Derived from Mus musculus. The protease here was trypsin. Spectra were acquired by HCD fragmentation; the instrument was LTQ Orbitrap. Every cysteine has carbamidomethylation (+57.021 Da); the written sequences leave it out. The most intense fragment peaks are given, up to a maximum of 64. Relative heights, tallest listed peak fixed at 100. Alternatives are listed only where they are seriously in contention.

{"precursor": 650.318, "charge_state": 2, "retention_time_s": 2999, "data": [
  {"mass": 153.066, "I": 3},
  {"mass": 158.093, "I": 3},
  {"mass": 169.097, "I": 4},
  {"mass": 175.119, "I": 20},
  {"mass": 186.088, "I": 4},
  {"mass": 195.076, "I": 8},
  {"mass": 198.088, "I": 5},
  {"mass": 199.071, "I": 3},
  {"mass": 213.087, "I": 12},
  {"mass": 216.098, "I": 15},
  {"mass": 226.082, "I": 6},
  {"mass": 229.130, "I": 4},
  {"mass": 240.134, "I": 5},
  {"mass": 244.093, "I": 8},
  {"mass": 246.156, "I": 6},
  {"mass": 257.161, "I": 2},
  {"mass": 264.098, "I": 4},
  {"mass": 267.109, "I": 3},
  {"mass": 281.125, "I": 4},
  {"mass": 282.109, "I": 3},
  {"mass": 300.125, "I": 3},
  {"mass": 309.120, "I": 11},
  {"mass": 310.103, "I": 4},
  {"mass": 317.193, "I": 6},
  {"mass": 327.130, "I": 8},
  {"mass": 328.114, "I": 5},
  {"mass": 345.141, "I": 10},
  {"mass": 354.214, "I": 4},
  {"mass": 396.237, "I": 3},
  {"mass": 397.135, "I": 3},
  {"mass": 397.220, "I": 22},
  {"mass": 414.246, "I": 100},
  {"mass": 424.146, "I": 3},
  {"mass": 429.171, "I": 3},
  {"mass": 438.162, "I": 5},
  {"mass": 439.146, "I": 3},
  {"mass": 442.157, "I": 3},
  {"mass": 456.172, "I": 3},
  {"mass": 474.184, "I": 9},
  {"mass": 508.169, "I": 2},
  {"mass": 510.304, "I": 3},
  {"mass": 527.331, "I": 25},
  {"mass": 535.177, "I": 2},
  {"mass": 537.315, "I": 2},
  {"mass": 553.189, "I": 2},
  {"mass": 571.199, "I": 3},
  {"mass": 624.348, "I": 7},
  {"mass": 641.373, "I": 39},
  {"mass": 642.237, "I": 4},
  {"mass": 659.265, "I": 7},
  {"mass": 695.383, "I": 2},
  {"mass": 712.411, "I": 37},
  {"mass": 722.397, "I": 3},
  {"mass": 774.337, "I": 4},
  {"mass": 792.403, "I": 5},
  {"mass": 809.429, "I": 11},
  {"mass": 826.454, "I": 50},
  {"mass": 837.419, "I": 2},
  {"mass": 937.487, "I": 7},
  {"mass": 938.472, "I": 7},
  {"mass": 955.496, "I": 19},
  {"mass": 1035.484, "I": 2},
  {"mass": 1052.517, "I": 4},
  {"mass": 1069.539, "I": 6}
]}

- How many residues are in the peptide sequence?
  Number of residues: 12.

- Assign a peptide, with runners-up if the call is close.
  (+42.01)-STNENANLPAAR
Chance of being right: 0.99
Competing matches: none

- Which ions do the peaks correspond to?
  m/z 175.119: y1 +R
m/z 246.156: y2 +A
m/z 317.193: y3 +A
m/z 414.246: y4 +P
m/z 527.331: y5 +L
m/z 641.373: y6 +N
m/z 712.411: y7 +A
m/z 826.454: y8 +N
m/z 955.496: y9 +E
m/z 1069.539: y10 +N
m/z 345.141: b3 +(+42.01)-STN
m/z 474.184: b4 +E
m/z 659.265: b6 +NA
m/z 158.093: y1-NH3
m/z 229.130: y2-NH3
m/z 396.237: y4-H2O
m/z 397.220: y4-NH3
m/z 510.304: y5-NH3
m/z 624.348: y6-NH3
m/z 695.383: y7-NH3
m/z 809.429: y8-NH3
m/z 937.487: y9-H2O
m/z 938.472: y9-NH3
m/z 1052.517: y10-NH3
m/z 213.087: b2-H2O
m/z 327.130: b3-H2O
m/z 328.114: b3-NH3
m/z 456.172: b4-H2O
m/z 571.199: b5-NH3
m/z 642.237: b6-NH3
m/z 169.097: internal-PA
m/z 186.088: internal-NA
m/z 198.088: internal-TN-H2O
m/z 216.098: internal-TN
m/z 226.082: internal-NE-H2O
m/z 240.134: internal-PAA
m/z 244.093: internal-NE
m/z 429.171: internal-NENA

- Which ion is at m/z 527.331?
  m/z 527.331: y5, the last 5 residues (LPAAR), charge 1+.

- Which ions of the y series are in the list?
  y1, y2, y3, y4, y5, y6, y7, y8, y9 and y10.